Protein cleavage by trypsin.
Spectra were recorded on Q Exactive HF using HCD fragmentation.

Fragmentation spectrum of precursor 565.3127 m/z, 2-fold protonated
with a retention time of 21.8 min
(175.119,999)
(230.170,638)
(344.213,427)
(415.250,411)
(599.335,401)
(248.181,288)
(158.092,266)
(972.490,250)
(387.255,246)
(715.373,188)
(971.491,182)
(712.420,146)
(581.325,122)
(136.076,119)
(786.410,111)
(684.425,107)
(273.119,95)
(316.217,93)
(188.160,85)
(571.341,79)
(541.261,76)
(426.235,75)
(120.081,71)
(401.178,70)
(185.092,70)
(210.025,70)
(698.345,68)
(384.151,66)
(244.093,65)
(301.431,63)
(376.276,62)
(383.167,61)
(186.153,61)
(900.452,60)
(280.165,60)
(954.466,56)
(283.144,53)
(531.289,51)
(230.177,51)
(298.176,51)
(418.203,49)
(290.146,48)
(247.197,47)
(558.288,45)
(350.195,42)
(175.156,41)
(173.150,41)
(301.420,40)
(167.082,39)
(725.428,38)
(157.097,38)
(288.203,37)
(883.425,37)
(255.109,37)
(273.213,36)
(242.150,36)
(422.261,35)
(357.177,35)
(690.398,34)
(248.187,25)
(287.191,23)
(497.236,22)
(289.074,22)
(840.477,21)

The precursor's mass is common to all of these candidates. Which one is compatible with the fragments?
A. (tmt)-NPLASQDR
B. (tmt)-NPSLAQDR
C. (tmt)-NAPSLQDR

C, peptide (tmt)-NAPSLQDR. Matched b and y ions per candidate: 7 for A, 7 for B and 11 for C.

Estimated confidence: 99%
Annotation: y1 = 175.12 | y2 = 290.15 | y3 = 418.20 | y4 = 531.29 | y6 = 715.37 | y7 = 786.41 | b1 = 344.21 | b2 = 415.25 | b4 = 599.34 | b5 = 712.42 | b6 = 840.48 | y1-NH3 = 158.09 | y2-NH3 = 273.12 | y3-NH3 = 401.18 | y6-NH3 = 698.35 | b4-H2O = 581.33 | a1 = 316.22 | a2 = 387.26 | a4 = 571.34 | a5 = 684.43 | internal-PS-CO = 157.10 | internal-PS-H2O = 167.08 | internal-PS = 185.09 | internal-LQ = 242.15 | internal-QD = 244.09 | internal-PSL-H2O = 280.17 | internal-PSL = 298.18 | internal-LQD = 357.18 | internal-PSLQ = 426.24 | internal-PSLQD = 541.26 | whole tag = 230.17